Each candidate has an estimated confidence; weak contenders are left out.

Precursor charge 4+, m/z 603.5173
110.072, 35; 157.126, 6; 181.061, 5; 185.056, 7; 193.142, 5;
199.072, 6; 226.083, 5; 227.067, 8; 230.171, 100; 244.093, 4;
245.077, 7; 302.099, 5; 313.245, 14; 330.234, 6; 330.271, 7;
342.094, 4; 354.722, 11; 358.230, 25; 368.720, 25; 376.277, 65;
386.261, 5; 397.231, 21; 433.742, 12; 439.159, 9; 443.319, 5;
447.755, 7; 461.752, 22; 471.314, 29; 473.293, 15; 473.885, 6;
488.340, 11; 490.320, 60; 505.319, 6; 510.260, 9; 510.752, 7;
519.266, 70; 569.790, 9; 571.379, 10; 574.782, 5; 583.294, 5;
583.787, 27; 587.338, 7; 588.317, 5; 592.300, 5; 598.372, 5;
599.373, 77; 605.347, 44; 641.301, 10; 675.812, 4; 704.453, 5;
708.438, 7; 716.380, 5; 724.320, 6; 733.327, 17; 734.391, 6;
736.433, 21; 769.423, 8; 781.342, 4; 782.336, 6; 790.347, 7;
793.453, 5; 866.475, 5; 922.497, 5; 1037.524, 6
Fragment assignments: 110.072 -> H immonium, 226.083 -> NE-H2O internal, 227.067 -> ED-H2O internal, 230.171 -> intact tag, 244.093 -> NE internal, 245.077 -> ED internal, 302.099 -> GED internal, 330.234 -> a1, 358.230 -> b1, 368.720 -> b4++, 376.277 -> y1, 397.231 -> b5++, 439.159 -> HGED internal, 443.319 -> a2, 461.752 -> b6++, 471.314 -> b2, 473.293 -> y2-NH3, 490.320 -> y2, 510.260 -> b7-H2O++, 510.752 -> b7-NH3++, 519.266 -> b7++, 571.379 -> a3, 574.782 -> b8-H2O++, 583.787 -> b8++, 587.338 -> y3-H2O, 588.317 -> y3-NH3, 599.373 -> b3, 605.347 -> y3, 641.301 -> b9++, 675.812 -> b10-H3PO4++, 708.438 -> a4, 716.380 -> y4-H2O, 733.327 -> b11-H3PO4++, 734.391 -> y4, 736.433 -> b4, 790.347 -> b12-H3PO4++, 793.453 -> b5, 922.497 -> b6, 1037.524 -> b7
Call: [TMT6plex]-QLQHGEDEDS[Phospho]DNEDNK[TMT6plex], probability 99%
Modified residues: a TMT 6/10/11-plex tag on the N-terminus, phosphorylation on S10 and a TMT 6/10/11-plex tag on K16
Elemental formula: C88[13C]8H150N25[15N]2O43P
Calculated monoisotopic mass: 2410.0328 Da
Error: +3.0 ppm
Matched intensity: 83%
Protein match: Myb-binding protein 1A (Mybbp1a, Q7TPV4)
Protein positions: 713-728

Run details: The sample was obtained from Mus musculus. Sample conditions: strain: C57BL/6J; material: pancreatic islets.